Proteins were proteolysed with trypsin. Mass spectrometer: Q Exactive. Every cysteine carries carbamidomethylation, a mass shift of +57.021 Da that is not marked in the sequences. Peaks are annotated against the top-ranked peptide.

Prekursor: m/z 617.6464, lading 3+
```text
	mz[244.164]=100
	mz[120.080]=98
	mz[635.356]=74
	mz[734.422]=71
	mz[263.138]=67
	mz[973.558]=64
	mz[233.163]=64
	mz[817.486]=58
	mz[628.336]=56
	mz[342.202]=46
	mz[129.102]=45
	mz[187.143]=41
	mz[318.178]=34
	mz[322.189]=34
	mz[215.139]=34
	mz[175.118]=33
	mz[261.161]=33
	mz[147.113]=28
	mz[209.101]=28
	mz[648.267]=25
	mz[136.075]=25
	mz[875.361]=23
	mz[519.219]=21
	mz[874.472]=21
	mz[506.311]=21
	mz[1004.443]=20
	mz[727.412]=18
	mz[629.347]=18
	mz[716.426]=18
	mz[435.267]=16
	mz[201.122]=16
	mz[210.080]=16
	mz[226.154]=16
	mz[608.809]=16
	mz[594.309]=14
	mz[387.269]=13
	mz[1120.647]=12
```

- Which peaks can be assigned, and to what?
  y1 147.113
y2 244.164
y4 519.219
y5 648.267
y8 1004.443
y10^2 608.809
b2 209.101
b3 322.189
b4 435.267
b5 506.311
b6 635.356
b6^2 318.178
b7 734.422
y1-H2O 129.102
y2-H2O 226.154
internal EVI 342.202

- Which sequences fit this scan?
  {"AHLLAEVIENLECDPK": "secure"}

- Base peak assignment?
  Ion y2 is the peak at m/z 244.164: the last 2 residues (PK), charge 1+.

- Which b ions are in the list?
  b2, b3, b4, b5, b6 and b7.

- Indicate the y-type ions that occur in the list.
  y1, y2, y4, y5, y8 and y10.